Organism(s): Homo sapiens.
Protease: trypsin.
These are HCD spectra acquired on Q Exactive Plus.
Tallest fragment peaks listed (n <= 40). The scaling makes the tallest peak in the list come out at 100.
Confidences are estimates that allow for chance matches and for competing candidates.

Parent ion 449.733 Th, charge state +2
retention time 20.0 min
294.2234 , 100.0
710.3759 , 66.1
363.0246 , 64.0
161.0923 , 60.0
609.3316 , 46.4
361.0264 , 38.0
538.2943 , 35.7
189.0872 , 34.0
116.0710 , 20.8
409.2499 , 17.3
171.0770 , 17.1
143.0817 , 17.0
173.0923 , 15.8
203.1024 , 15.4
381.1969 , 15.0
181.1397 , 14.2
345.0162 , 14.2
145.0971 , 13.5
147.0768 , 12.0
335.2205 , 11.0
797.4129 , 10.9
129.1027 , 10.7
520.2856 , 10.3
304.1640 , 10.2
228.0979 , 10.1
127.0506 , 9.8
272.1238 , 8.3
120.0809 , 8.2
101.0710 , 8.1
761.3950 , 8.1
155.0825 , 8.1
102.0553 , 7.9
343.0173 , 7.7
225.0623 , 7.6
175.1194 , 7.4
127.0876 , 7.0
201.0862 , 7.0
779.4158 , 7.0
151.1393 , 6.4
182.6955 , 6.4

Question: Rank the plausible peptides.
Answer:
* TSTAEDLR(+6.02) [99%]

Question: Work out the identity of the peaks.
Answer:
ion	m/z
Imm-E	102.0553
int TA-CO	145.0971
int TA-H2O	155.0825
a2	161.0923
b2-H2O	171.0770
int TA	173.0923
y1	181.1397
b2	189.0872
int AE	201.0862
b3-H2O	272.1238
y2	294.2234
y3	409.2499
y4-H2O	520.2856
y4	538.2943
y5	609.3316
y6	710.3759
y7	797.4129

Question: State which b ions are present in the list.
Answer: b2.